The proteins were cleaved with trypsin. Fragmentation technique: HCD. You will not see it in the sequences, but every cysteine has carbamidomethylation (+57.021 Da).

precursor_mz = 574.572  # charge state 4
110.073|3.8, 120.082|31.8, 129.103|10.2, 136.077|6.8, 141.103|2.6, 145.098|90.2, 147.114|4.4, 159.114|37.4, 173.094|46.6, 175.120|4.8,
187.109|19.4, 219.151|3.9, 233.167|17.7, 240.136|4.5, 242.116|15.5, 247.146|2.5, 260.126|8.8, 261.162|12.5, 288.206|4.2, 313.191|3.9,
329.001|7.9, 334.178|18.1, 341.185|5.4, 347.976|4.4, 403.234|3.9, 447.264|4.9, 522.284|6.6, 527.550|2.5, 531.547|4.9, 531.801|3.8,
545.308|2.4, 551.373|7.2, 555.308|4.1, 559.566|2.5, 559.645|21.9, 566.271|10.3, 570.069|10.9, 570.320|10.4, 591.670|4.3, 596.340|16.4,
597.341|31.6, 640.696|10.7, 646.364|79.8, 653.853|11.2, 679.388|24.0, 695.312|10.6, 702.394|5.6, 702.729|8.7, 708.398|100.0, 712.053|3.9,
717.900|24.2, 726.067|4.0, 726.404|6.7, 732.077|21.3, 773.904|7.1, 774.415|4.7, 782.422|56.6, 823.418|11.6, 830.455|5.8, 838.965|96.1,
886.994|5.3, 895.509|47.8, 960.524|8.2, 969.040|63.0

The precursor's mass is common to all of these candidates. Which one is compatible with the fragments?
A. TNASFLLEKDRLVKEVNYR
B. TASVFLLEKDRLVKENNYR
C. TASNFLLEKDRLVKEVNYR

TASVFLLEKDRLVKENNYR, candidate B. b and y ion matches: 3 for A, 19 for B and 7 for C.

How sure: secure, 99%
Fragment annotation: y1 = 175.120, y4 = 566.271, y5 = 695.312, y6 = 823.418, y9^2 = 596.340, y10^2 = 653.853, y11^2 = 717.900, y12^2 = 782.422, y13^2 = 838.965, y13^3 = 559.645, y14^2 = 895.509, y14^3 = 597.341, y15^2 = 969.040, y15^3 = 646.364, y16^3 = 679.388, y17^3 = 708.398, y17^4 = 531.547, y18^3 = 732.077, b2 = 173.094, b3 = 260.126, y12-17^2 = 773.904, y13-17^2 = 830.455, y14-17^2 = 886.994, y15-17^2 = 960.524, b3-18 = 242.116, b4-18 = 341.185, a2 = 145.098, parent-18^4 = 570.069, parent-17^4 = 570.320, internal SV-28 = 159.114, internal SV = 187.109, internal VF-28 = 219.151, internal FL-28 = 233.167, internal VF = 247.146, internal FL = 261.162, internal SVF = 334.178, internal SVFL = 447.264, imm. F = 120.082, imm. Y = 136.077, y17^4 M+1 = 531.801